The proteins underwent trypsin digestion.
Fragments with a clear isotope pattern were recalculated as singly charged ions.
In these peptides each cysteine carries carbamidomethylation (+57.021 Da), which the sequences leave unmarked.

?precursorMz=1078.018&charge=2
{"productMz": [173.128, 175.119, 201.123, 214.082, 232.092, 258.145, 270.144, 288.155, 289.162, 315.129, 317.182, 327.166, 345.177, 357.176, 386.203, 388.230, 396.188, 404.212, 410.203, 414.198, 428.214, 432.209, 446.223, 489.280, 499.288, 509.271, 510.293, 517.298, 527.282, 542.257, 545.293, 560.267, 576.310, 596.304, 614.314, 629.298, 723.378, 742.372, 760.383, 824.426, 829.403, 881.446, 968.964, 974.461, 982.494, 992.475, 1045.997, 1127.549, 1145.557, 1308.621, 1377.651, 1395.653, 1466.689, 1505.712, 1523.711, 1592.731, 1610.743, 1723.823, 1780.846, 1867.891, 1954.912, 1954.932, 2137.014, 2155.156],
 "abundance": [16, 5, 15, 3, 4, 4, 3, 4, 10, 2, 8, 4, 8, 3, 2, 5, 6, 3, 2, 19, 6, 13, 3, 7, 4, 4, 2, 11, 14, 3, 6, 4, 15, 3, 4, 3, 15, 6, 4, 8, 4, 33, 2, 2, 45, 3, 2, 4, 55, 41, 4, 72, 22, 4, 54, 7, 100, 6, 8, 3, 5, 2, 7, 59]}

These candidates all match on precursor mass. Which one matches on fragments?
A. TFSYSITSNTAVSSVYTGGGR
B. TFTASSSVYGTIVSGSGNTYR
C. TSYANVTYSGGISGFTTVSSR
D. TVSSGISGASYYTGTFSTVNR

Candidate D. Matched ions (b and y): 3 for A, 1 for B, 3 for C and 24 for D.

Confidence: 99%
Identified fragments:
173.128  a2
175.119  y1
201.123  b2
214.082  int. SSG-H2O
232.092  int. SSG
258.145  int. SGI
270.144  b3-H2O
288.155  b3
289.162  y2
345.177  int. SSGI
357.176  b4-H2O
388.230  y3
404.212  a5
414.198  b5-H2O
432.209  b5
489.280  y4
517.298  a6
527.282  b6-H2O
545.293  b6
576.310  y5
614.314  b7-H2O
723.378  y6
742.372  b9-H2O
760.383  b9
824.426  y7
829.403  b10-H2O
881.446  y8
968.964  y19-H2O 2+
982.494  y9
992.475  b11-H2O
1127.549  y10-H2O
1145.557  y10
1308.621  y11
1377.651  y12-H2O
1395.653  y12
1466.689  y13
1505.712  y14-H2O
1523.711  y14
1592.731  y15-H2O
1610.743  y15
1723.823  y16
1780.846  y17
1867.891  y18
1954.912  y19